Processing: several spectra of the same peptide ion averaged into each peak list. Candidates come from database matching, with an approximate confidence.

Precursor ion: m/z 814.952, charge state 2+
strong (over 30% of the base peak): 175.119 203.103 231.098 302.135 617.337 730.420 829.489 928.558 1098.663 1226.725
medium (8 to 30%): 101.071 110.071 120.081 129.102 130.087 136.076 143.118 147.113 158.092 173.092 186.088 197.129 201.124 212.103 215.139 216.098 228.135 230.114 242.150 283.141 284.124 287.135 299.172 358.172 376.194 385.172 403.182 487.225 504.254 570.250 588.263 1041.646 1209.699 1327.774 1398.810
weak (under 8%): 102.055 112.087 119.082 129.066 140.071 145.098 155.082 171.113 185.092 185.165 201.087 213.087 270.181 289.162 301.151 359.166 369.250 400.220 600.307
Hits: {"TEATQGIVVILQSGGR": "99%"}
Molecular formula: C69H121N21O24
Explained intensity: 84%
Bonds covered: 13 of 15
Source protein: Chemotaxis protein CheA (cheA, P07363)
Residues: 575-590
Taxon: Escherichia coli
Residues the ladder does not order: T1-E2
Marked peaks: 175.12 y1; 289.16 y3; 376.19 y4; 504.25 y5; 617.34 y6; 730.42 y7; 829.49 y8; 928.56 y9; 1041.65 y10; 1098.66 y11; 1226.73 y12; 1327.77 y13; 1398.81 y14; 231.10 b2; 302.14 b3; 403.18 b4; 588.26 b6; 158.09 y1-NH3; 359.17 y4-NH3; 487.23 y5-NH3; 600.31 y6-NH3; 1209.70 y12-NH3; 213.09 b2-H2O; 284.12 b3-H2O; 385.17 b4-H2O; 570.25 b6-H2O; 203.10 a2; 143.12 int(GI-CO); 145.10 int(AT-CO); 155.08 int(AT-H2O); 171.11 int(GI); 173.09 int(AT); 186.09 int(QG); 201.09 int(EA); 212.10 int(TQ-H2O); 216.10 int(QS); 230.11 int(TQ); 242.15 int(LQ); 270.18 int(GIV); 283.14 int(ATQ-H2O); 287.14 int(TQG); 299.17 int(QGI); 301.15 int(ATQ); 358.17 int(ATQG); 369.25 int(GIVV); 400.22 int(TQGI); 101.07 Imm-Q; 102.06 Imm-E; 112.09 Imm-R-NH3

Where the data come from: organism=Escherichia coli. Fragmented by HCD.